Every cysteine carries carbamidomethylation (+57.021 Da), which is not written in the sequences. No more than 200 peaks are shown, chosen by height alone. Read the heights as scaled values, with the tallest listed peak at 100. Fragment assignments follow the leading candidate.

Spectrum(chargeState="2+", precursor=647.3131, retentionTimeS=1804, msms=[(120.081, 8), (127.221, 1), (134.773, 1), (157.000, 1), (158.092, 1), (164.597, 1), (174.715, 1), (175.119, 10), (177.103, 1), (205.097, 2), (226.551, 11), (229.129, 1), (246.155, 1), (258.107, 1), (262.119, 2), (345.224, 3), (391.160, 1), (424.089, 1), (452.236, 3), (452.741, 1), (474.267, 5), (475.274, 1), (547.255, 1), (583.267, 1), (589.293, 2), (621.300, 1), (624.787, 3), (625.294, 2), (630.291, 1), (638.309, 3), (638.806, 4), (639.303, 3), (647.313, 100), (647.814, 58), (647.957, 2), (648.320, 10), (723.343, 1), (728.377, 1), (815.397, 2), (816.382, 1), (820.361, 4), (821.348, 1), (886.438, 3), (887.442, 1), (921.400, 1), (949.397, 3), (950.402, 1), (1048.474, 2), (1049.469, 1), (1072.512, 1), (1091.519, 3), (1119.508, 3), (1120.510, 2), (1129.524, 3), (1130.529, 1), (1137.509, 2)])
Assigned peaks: y1 +R 175.119; y2 +A 246.155; y3 +V 345.224; y4 +E 474.267; y5 +D 589.293; y8^2+ +ASR 452.236; b2 +FG 205.097; b3 +G 262.119; b4 +E 391.160; b8 820.361; b9 +E 949.397; b10 +V 1048.474; b11 +A 1119.508; y1-17 158.092; y2-17 229.129; y7-17 815.397; y8-17 886.438; y10-17 1072.512; y11-17 1129.524; a2 177.103; a9 921.400; a11 1091.519; prec-18^2+ 638.309; prec-17^2+ 638.806; prec^2+ 647.313; int GEA 258.107; immonium F 120.081; y8^2+ 13C 452.741; y4 13C 475.274; prec-17^2+ 13C 639.303; prec^2+ 13C 647.814; prec^2+ 13C2 648.320; y8-17 13C 887.442; b9 13C 950.402; b10 13C 1049.469; b11 13C 1120.510; y11-17 13C 1130.529
Ranked matches:
1. FGGEASRDEVAR 0.99
Formula: C53H84N18O20 | Monoisotopic mass: 1292.6109 Da | Precursor error: +0.6 ppm | Cleavages seen: 8 of 11 | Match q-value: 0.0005 | Source protein: Alcohol dehydrogenase iron-type/glycerol dehydrogenase GldA domain-containing protein (FOMPIDRAFT_1024639, S8FJF4) | Measured neutral mass: 1292.612 Da | Order taken from the database: F1-G2, A5-R7

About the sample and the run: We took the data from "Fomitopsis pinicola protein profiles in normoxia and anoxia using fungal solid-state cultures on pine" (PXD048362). The sample is from Fomitopsis pinicola. The proteins had been digested by trypsin. The instrument in this experiment was Orbitrap Exploris 480.